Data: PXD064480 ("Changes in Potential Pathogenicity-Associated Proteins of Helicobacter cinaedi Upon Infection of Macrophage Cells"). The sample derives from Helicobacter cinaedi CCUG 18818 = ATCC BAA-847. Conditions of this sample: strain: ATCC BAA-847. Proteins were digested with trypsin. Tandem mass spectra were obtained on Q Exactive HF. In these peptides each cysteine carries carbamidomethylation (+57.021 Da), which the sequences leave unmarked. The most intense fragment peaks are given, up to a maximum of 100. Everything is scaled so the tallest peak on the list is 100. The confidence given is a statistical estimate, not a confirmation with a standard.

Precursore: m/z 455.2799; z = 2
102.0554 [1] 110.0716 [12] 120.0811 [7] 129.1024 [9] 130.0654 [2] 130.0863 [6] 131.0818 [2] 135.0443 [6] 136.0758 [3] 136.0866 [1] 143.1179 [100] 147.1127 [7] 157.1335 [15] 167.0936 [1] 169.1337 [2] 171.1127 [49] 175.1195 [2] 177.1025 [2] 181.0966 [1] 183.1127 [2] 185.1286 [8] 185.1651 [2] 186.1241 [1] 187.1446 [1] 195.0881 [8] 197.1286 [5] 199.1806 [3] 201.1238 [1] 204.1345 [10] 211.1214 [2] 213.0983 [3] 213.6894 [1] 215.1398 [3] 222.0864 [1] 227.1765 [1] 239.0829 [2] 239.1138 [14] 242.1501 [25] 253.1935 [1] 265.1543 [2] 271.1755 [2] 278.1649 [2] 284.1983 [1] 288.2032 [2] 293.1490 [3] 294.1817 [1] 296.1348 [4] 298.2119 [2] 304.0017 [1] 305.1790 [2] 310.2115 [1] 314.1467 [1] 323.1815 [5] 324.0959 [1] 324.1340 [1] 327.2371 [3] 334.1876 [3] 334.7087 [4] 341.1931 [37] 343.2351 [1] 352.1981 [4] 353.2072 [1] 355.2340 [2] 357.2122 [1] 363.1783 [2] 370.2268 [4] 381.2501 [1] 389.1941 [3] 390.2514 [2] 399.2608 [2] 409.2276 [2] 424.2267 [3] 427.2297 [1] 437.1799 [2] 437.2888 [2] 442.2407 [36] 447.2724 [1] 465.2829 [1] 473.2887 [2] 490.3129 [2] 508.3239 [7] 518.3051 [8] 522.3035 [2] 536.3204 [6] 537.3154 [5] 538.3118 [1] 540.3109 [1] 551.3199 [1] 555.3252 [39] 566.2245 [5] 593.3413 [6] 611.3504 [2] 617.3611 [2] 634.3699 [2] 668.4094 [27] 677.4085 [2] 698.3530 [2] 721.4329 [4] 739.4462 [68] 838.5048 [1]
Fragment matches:
mz,ion
143.1179,a2
739.4462,y7
171.1127,b2
555.3252,y5
341.1931,y3
442.2407,y4
668.4094,y6
242.1501,b3
157.1335,internal-AL-CO
239.1138,internal-TH
110.0716,imm(H)
204.1345,y2
129.1024,y1-H2O
195.0881,internal-HG
185.1286,internal-AL
147.1127,y1
130.0863,y1-NH3
537.3154,y5-H2O
197.1286,internal-IT-H2O
323.1815,y3-H2O
721.4329,y7-H2O
370.2268,y7^2
334.7087,y6^2
352.1981,internal-ITH
296.1348,internal-THG
424.2267,y4-H2O
215.1398,internal-IT
199.1806,internal-LI-CO
334.1876,internal-ITH-H2O
327.2371,a4
298.2119,internal-ALI
355.2340,b4
399.2608,internal-ALIT
278.1649,y5^2
186.1241,y2-H2O
187.1446,internal-IT-CO
167.0936,internal-HG-CO
227.1765,internal-LI
465.2829,internal-LITH
284.1983,internal-VAL
Suggested sequence: AVALITHGK (prob. 0.99)
Molecular formula: C41H72N12O11
Calculated monoisotopic mass: 908.5444 Da
Mass error: +1.0 ppm
Intensity explained: 79%
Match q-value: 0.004
Protein match: Large ribosomal subunit protein bL17 (rplQ, A0AAI8QGL2)
Position in protein: 25-33
Protein's organism: Helicobacter cinaedi
Observed mass: 908.545 Da
Order not shown by the fragments: A1-V2